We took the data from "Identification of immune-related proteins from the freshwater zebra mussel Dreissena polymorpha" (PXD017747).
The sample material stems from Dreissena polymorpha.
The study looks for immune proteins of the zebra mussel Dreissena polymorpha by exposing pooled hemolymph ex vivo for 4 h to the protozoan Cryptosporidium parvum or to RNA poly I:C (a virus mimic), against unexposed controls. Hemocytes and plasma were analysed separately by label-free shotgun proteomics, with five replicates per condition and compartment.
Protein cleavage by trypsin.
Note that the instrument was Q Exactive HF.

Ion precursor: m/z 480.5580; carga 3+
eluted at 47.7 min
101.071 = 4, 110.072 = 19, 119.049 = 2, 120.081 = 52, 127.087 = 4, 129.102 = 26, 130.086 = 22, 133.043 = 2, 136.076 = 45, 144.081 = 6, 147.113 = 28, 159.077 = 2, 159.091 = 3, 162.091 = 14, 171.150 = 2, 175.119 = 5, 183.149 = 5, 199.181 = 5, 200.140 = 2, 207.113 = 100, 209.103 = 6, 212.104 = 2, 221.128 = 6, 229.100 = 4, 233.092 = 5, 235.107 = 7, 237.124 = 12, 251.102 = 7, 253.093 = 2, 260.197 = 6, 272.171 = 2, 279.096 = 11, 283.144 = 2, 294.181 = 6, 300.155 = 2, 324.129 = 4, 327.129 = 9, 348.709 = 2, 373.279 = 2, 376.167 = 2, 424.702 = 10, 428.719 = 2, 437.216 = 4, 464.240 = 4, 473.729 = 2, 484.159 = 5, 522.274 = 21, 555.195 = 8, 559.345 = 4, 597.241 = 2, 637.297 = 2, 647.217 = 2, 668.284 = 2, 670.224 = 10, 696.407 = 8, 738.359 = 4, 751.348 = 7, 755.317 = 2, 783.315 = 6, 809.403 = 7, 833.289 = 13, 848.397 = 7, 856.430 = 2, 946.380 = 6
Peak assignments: 207.11 is a(2); 120.08 is immonium F; 136.08 is immonium Y; 147.11 is y(1); 129.10 is y(1)-H2O; 130.09 is y(1)-NH3; 110.07 is immonium H; 279.10 is internal YD; 696.41 is y(6); 235.11 is b(2); 251.10 is internal YD-CO; 209.10 is internal HA; 260.20 is y(2); 484.16 is internal DAC(cam)H; 437.22 is internal HADI; 559.35 is y(5); 464.24 is y(8)++; 324.13 is internal HAD; 133.04 is immonium C(cam); 373.28 is y(3); 300.16 is internal ADI; 856.43 is y(7); 428.72 is y(7)++; 348.71 is y(6)++
Possible sequences: {"SFYDAC(cam)HADIIK": "99%"}
Elemental formula: C64H94N16O20S | Monoisotopic mass: 1438.6551 Da | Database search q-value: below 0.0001 | Precursor neutral mass: 1438.652 Da | Stretches of unproven order: S1-F2, Y3-D4, A8-D9
Probably mixed in: LPNDPMFK [z=2] - 294.18 is y(2); 522.27 is y(4); 637.30 is y(5); 751.35 is y(6); 848.40 is y(7)